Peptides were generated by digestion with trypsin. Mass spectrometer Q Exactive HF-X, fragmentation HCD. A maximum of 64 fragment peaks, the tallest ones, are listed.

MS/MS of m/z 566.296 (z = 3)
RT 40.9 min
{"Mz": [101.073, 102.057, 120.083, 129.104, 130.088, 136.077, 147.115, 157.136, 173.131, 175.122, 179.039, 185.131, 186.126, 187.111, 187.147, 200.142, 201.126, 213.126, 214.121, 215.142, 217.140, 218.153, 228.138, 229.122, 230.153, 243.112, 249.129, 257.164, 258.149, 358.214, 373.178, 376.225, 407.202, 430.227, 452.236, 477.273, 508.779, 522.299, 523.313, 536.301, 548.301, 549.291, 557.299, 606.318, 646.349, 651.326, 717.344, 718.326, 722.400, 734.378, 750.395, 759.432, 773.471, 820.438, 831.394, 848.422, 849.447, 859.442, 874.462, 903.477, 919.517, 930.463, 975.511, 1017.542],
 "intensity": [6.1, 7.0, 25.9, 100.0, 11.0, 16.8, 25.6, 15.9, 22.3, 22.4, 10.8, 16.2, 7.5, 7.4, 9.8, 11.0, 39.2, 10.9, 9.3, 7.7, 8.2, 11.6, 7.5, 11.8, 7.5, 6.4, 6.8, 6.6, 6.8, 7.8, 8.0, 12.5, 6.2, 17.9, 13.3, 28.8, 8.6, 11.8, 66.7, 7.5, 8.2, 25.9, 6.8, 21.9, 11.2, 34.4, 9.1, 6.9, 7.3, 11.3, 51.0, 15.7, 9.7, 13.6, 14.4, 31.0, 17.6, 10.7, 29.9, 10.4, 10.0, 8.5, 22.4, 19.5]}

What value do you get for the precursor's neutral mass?
Evaluating 3 × (m/z − 1.00728) gives 1695.866 Da.

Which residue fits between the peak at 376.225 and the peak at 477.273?
The spacing comes out at 101.048. That corresponds to threonine (T), residue mass 101.048.

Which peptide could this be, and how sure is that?
#1 KYMIDVVNQETGTAK [0.99]

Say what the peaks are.
101.073  Imm-Q
102.057  Imm-E
129.104  y1-H2O
130.088  y1-NH3
136.077  Imm-Y
147.115  y1
200.142  y2-H2O
201.126  y2-NH3
218.153  y2
358.214  y4-H2O
376.225  y4
477.273  y5
536.301  b4
606.318  y6
651.326  b5
717.344  y7-NH3
722.400  a6
734.378  y7
750.395  b6
831.394  y8-NH3
848.422  y8
930.463  y9-NH3

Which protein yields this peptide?
PASTA domain-containing protein (KII88_03800, A0AB35FYF2, Leuconostoc gelidum), residues 502 to 516; number of other genes with the same peptide: 2.

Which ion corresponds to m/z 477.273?
The peak at m/z 477.273 is assigned to y5, which represents the last 5 residues (TGTAK), charge 1+.

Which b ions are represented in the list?
b4, b5 and b6.